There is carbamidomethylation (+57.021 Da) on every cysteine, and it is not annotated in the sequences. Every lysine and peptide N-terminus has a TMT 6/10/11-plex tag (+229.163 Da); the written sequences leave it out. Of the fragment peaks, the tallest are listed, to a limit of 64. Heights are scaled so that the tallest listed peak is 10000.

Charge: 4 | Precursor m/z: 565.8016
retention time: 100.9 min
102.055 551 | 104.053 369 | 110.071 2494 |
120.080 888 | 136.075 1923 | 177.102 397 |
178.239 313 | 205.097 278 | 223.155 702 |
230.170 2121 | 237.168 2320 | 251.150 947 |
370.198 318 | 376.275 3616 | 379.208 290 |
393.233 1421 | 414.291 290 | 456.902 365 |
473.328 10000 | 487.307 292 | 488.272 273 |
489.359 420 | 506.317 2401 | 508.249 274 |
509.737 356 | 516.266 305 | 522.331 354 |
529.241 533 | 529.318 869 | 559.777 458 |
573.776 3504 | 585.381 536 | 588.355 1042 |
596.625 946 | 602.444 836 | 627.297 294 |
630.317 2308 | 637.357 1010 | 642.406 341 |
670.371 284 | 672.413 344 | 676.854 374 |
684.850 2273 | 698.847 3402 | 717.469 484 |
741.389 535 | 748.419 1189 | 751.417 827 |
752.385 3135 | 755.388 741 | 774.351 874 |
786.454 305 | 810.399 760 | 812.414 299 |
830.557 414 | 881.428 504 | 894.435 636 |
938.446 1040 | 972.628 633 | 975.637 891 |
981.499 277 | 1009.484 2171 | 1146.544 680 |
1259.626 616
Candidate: YLMDEGAHLHIYDPK (prob. 0.99)
Modified residues: only the fixed ones
Chemical formula: C98[13C]8H160N22[15N]2O28S
Monoisotopic mass: 2259.1764 Da
Matched intensity: 74%
Backbone bonds with an ion: 14 of 14
Protein match: UDP-glucose 6-dehydrogenase (UGDH, A0ABI7YGM7)
Location: 356-370
Observed mass: 2259.177 Da
Order taken from the database: none
Interpreted peaks: 376.275 y1, 473.328 y2, 237.168 y2^2, 588.355 y3, 751.417 y4, 812.414 y12^2, 393.233 b1, 506.317 b2, 637.357 b3, 752.385 b4, 881.428 b5, 938.446 b6, 1009.484 b7, 1146.544 b8, 573.776 b8^2, 1259.626 b9, 630.317 b9^2, 698.847 b10^2, 755.388 b11^2, 894.435 b13^2, 596.625 b13^3, 223.155 int HL-28, 251.150 int HL, 379.208 int GAHL, 529.241 int HIYD, 102.055 immonium E, 104.053 immonium M, 110.071 immonium H, 136.075 immonium Y, 230.170 whole tag

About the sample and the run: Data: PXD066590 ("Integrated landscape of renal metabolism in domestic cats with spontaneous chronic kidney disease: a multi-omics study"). The sample was obtained from Felis catus. Sample conditions: material: kidney medulla. Digestion was done with trypsin. MS used: Orbitrap Fusion Lumos.